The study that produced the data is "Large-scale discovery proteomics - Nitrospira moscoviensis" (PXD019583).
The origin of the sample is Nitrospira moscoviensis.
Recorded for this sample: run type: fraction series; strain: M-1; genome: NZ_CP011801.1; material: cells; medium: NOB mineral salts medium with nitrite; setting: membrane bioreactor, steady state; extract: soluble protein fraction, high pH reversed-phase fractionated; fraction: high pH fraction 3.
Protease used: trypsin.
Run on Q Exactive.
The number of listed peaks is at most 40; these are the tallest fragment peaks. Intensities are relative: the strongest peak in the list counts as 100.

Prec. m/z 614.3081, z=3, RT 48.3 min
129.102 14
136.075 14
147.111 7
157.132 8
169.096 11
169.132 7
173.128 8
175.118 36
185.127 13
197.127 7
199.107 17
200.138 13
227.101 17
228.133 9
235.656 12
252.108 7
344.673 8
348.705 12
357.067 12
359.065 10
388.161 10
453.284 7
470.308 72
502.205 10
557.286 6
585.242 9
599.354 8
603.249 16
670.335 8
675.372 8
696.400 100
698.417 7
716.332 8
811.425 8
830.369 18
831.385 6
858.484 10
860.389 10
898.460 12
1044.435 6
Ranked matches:
1) SYHNTINLSDPEPVVR (firm, 99%)
Mods: none | Chemical formula: C80H125N23O27 | Precursor error: -4.9 ppm | Source protein: Tryptophan--tRNA ligase (trpS, A0A0K2GHJ2) | Species: Nitrospira moscoviensis | Precursor neutral mass: 1839.902 Da | Order not fixed by the main ion series: S1-H3, P13-V15
Ion assignments:
129.102 14 n/a
136.075 14 imm Y
147.111 7 n/a
157.132 8 n/a
169.096 11 n/a
169.132 7 internal-PV-CO
173.128 8 n/a
175.118 36 y1
185.127 13 n/a
197.127 7 internal-PV
199.107 17 internal-PE-CO
200.138 13 internal-IN-CO
227.101 17 internal-PE
228.133 9 internal-IN
235.656 12 y4++
252.108 7 internal-HN
344.673 8 n/a
348.705 12 y6++
357.067 12 n/a
359.065 10 n/a
388.161 10 b3
453.284 7 y4-NH3
470.308 72 y4
502.205 10 b4
557.286 6 n/a
585.242 9 b5-H2O
599.354 8 y5
603.249 16 b5
670.335 8 n/a
675.372 8 n/a
696.400 100 y6
698.417 7 n/a
716.332 8 b6
811.425 8 y7
830.369 18 b7
831.385 6 n/a
858.484 10 n/a
860.389 10 n/a
898.460 12 y8
1044.435 6 n/a